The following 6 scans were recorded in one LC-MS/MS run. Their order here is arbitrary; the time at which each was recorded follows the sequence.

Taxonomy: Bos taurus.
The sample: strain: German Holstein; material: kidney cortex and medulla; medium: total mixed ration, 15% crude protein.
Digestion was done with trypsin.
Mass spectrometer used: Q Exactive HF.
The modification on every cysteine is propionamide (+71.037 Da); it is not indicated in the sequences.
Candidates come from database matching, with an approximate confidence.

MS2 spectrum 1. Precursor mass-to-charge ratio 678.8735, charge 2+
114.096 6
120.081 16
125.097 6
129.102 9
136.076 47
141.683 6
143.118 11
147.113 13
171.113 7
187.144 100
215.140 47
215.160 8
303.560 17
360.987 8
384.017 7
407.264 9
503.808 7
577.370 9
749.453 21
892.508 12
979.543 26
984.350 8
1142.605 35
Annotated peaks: 147.113 (y1 +K), 407.264 (y3 +FI), 577.370 (y5 +GL), 749.453 (y7 +AT), 892.508 (y8 +E(+14.02)), 979.543 (y9 +S), 1142.605 (y10 +Y), 215.140 (b2 +TL), 129.102 (y1-H2O), 187.144 (a2), 143.118 (internal-GL-CO), 171.113 (internal-GL), 120.081 (imm. F), 136.076 (imm. Y)
Match: TLYSE(+14.02)ATGLFIK (fairly confident)
Recorded at 72.6 min

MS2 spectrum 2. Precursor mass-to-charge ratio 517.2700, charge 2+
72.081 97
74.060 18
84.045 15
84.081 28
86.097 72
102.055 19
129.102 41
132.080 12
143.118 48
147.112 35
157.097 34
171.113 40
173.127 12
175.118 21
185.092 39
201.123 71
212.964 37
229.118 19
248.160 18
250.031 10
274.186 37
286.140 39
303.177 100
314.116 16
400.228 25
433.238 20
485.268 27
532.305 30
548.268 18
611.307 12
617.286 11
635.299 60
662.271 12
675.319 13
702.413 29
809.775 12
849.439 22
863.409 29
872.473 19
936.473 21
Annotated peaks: 147.112 (y1 +K), 248.160 (y2 +T), 433.238 (y4 +AN), 532.305 (y5 +V), 702.413 (y7 +GL), 849.439 (y8 +M(+15.99)), 936.473 (y9 +S), 185.092 (b2 +PS), 129.102 (y1-H2O), 314.116 (b3-H2O), 157.097 (a2), 485.268 (precursor-CH4SO++), 72.081 (imm. V), 74.060 (imm. T), 84.081 (imm. K-NH3), 86.097 (imm. L/I)
Match: PSM(+15.99)GLVANTK (confident)
Recorded at 17.2 min

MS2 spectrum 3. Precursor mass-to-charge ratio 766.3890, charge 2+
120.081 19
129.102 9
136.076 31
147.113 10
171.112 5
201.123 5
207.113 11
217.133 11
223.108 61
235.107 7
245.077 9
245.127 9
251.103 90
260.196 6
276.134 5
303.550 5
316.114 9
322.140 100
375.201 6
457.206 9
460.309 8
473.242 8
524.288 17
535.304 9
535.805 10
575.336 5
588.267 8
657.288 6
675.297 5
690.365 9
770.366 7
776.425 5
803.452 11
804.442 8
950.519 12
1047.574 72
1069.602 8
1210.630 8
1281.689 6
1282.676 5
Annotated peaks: 147.113 (y1 +K), 260.196 (y2 +I), 460.309 (y4 +SI), 575.336 (y5 +D), 690.365 (y6 +D), 803.452 (y7 +L), 950.519 (y8 +F), 1047.574 (y9 +P), 524.288 (y9++), 1210.630 (y10 +Y), 1281.689 (y11 +A), 251.103 (b2 +SY), 322.140 (b3 +A), 129.102 (y1-H2O), 223.108 (a2), 201.123 (internal-SI), 207.113 (internal-YA-CO), 217.133 (internal-PF-CO), 235.107 (internal-YA), 245.127 (internal-PF), 473.242 (internal-PFLD), 588.267 (internal-PFLDD), 675.297 (internal-PFLDDS), 120.081 (imm. F), 136.076 (imm. Y)
Match: SYAYPFLDDSIIK (confident)
Recorded at 75.7 min

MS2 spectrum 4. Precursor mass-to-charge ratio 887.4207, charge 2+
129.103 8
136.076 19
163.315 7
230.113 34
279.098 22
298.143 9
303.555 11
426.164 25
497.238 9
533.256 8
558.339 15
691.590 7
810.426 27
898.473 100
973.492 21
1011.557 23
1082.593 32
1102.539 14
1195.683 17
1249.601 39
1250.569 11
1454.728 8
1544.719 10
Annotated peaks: 230.113 (y2 +PN), 810.426 (y7), 973.492 (y8 +Y), 1102.539 (y9 +E), 1249.601 (y10 +F), 279.098 (b2 +YD), 426.164 (b3 +F), 1544.719 (b12), 136.076 (imm. Y)
Match: YDFVFEYPRPVMPN (confident)
Recorded at 77.5 min

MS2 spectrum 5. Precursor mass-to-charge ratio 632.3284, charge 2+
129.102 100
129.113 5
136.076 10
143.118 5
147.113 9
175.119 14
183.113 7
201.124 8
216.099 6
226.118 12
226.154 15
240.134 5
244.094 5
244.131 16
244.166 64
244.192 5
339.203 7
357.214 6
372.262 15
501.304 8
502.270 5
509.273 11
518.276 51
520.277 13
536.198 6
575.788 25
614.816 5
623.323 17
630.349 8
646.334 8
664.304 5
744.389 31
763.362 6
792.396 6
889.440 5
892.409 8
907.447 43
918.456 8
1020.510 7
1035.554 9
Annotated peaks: 147.113 (y1 +K), 244.166 (y2 +P), 372.262 (y3 +K), 501.304 (y4 +E), 630.349 (y5 +E), 744.389 (y6 +N), 907.447 (y7 +Y), 1035.554 (y8 +K), 518.276 (y8++), 575.788 (y9++ +D), 357.214 (b3 +LDK), 520.277 (b4 +Y), 763.362 (b6 +NE), 892.409 (b7 +E), 1020.510 (b8 +K), 129.102 (y1-H2O), 226.154 (y2-H2O), 889.440 (y7-H2O), 509.273 (y8-H2O++), 339.203 (b3-H2O), 502.270 (b4-H2O), 201.124 (a2), 623.323 (precursor-H2O++), 216.099 (internal-NE-CO), 244.094 (internal-NE), 244.131 (internal-DK), 536.198 (internal-YNEE), 136.076 (imm. Y)
Match: LDKYNEEKPK (confident)
Recorded at 34.5 min

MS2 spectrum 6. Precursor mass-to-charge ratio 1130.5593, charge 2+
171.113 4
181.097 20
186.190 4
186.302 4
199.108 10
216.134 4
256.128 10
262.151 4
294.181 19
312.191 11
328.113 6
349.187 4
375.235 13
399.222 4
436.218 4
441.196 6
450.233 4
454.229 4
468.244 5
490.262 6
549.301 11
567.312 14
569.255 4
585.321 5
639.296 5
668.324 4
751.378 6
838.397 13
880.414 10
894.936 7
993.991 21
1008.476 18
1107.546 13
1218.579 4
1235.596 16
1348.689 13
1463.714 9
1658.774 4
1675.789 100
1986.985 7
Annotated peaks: 262.151 (y2 +SR), 375.235 (y3 +L), 490.262 (y4 +D), 751.378 (y6 +NF), 880.414 (y7 +E), 1008.476 (y8 +Q), 1107.546 (y9 +V), 1235.596 (y10 +Q), 1348.689 (y11 +I), 1463.714 (y12 +D), 1675.789 (y14 +PD), 838.397 (y14++), 894.936 (y15++ +L), 1986.985 (y17 +PT), 993.991 (y17++), 585.321 (b6), 1218.579 (y10-NH3), 1658.774 (y14-NH3), 256.128 (b3-H2O), 454.229 (b5-H2O), 567.312 (b6-H2O), 171.113 (internal-PT-CO), 181.097 (internal-PT-H2O), 199.108 (internal-PT), 294.181 (internal-PTL-H2O), 312.191 (internal-PTL), 328.113 (internal-PDD), 441.196 (internal-LPDD), 569.255 (internal-PDDIQ), 639.296 (internal-PTLPDD), 668.324 (internal-PDDIQV)
Match: SSVPTLPDDIQVQENFDLSR (confident)
Recorded at 73.4 min